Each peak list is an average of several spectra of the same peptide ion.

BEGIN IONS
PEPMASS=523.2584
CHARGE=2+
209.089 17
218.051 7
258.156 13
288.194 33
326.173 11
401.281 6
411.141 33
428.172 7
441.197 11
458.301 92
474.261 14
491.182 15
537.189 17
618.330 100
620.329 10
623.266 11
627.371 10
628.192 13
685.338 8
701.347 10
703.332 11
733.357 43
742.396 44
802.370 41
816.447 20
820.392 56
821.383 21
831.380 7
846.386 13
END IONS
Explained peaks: 209.089 is b2-NH3, 288.194 is y2, 401.281 is y3, 411.141 is b4-NH3, 428.172 is b4, 458.301 is y4, 618.330 is y5, 628.192 is b6-NH3, 733.357 is y6, 802.370 is y7-H2O, 820.392 is y7, 821.383 is y7 13C
Candidate: QPSDC(cam)GLLR (confidence 99%)
Matched intensity: 67%; Backbone bonds with an ion: 6 of 8

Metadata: Sample: Zea mays. Fragmentation method: CID.